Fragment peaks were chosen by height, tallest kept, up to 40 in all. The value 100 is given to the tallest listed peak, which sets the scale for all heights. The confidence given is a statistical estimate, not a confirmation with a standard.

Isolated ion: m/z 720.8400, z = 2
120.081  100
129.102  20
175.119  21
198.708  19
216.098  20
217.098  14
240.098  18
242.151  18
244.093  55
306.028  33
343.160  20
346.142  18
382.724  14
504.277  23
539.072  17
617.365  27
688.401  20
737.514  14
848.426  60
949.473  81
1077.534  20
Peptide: FSEQTC(cam)ALSLER
Reliability: 0.99
Modified residues: carbamidomethylation on C6
Calculated mass: 1439.6715 Da
Bonds covered: 7 of 11
Source protein: Butyrophilin-like protein 9 (BTNL9, Q6UXG8)
Protein's organism: Homo sapiens
Annotated peaks:
m/z 120.081: Imm-F
m/z 175.119: y(1)
m/z 217.098: b(2)-H2O
m/z 346.142: b(3)-H2O
m/z 504.277: y(4)
m/z 617.365: y(5)
m/z 688.401: y(6)
m/z 848.426: y(7)
m/z 949.473: y(8)
m/z 1077.534: y(9)

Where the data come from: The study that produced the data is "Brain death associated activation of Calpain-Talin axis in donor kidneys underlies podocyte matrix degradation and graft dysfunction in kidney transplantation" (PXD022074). Derived from Homo sapiens. Experimental condition: run type: fraction series; material: kidney cortex biopsy, pooled; fraction: gel slice 11. The digestion used trypsin. Mass spectrometer: Q Exactive HF.